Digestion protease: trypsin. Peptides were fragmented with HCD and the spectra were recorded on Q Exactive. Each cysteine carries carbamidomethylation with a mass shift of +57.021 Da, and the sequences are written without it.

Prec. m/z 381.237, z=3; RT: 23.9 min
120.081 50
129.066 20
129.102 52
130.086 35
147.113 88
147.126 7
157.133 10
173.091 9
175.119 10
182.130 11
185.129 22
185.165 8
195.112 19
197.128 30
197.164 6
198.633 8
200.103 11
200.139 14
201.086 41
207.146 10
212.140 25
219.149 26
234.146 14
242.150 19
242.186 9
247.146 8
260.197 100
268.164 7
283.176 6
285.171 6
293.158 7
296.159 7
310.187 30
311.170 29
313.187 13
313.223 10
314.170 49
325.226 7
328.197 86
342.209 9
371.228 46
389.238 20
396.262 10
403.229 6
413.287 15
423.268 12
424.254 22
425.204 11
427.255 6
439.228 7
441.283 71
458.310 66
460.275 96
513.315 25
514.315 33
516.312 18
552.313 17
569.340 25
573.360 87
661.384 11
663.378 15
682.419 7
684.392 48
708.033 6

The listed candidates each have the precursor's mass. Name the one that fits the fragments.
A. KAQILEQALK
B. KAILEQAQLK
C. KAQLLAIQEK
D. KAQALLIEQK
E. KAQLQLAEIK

Candidate E.

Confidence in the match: confident
Fragment ions:
| m/z | ion |
|---|---|
| 129.102 | y1-H2O |
| 130.086 | y1-NH3 |
| 147.113 | y1 |
| 157.133 | internal LA-CO |
| 173.091 | internal AE-CO |
| 182.130 | b2-H2O |
| 185.129 | internal LA |
| 200.103 | internal AQ |
| 200.139 | b2 |
| 201.086 | internal AE |
| 212.140 | b4-H2O^2 |
| 242.150 | internal QL |
| 242.186 | y2-H2O |
| 260.197 | y2 |
| 285.171 | b5^2 |
| 296.159 | internal LAE-H2O |
| 310.187 | b3-H2O |
| 311.170 | b3-NH3 |
| 313.187 | internal AQL |
| 314.170 | internal LAE |
| 328.197 | b3 |
| 342.209 | y6-H2O^2 |
| 371.228 | y3-H2O |
| 389.238 | y3 |
| 413.287 | a4 |
| 423.268 | b4-H2O |
| 424.254 | b4-NH3 |
| 427.255 | internal LAEI |
| 441.283 | b4 |
| 460.275 | y4 |
| 552.313 | b5-NH3 |
| 569.340 | b5 |
| 573.360 | y5 |
| 682.419 | b6 |
| 684.392 | y6-NH3 |